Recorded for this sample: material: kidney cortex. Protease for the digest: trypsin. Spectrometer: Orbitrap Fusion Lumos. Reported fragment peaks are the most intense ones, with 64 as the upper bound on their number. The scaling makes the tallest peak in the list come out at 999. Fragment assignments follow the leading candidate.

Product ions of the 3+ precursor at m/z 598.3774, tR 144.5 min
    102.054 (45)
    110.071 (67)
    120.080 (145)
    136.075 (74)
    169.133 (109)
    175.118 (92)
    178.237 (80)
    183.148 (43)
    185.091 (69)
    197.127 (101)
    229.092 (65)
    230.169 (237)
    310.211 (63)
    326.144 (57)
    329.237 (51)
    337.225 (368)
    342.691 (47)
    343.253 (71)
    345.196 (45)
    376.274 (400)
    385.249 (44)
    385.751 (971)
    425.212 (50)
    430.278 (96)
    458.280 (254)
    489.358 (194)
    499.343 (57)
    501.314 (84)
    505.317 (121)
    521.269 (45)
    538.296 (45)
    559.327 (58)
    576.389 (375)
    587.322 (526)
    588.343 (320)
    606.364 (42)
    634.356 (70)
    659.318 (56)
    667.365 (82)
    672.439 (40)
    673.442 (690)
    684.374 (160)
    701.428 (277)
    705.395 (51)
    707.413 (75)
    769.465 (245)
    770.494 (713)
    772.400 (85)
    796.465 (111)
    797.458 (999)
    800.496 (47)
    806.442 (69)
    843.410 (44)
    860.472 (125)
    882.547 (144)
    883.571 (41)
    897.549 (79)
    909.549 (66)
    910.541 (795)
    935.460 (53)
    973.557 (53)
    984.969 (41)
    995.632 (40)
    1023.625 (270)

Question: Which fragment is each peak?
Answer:
m/z 376.274: y(1) +K(+229.16)
m/z 489.358: y(2) +I
m/z 576.389: y(3) +S
m/z 673.442: y(4) +P
m/z 337.225: y(4)++
m/z 770.494: y(5) +P
m/z 385.751: y(5)++
m/z 883.571: y(6) +L
m/z 343.253: b(1) +(+229.16)-I
m/z 458.280: b(2) +D
m/z 587.322: b(3) +E
m/z 684.374: b(4) +P
m/z 797.458: b(5) +I
m/z 910.541: b(6) +L
m/z 1023.625: b(7) +L
m/z 559.327: a(3)
m/z 769.465: a(5)
m/z 882.547: a(6)
m/z 995.632: a(7)
m/z 185.091: int(PS)
m/z 102.054: imm E
m/z 230.169: tag ion

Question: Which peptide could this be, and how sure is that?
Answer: (+229.16)-IDEPILLPPSIK(+229.16)
Chance of being right: 99%

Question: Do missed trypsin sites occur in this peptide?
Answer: It has none.

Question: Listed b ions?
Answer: b1, b2, b3, b4, b5, b6 and b7.

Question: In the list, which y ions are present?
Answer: y1, y2, y3, y4, y5 and y6.

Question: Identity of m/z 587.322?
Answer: Ion b(3) is the peak at m/z 587.322: the first 3 residues (IDE), charge 1+.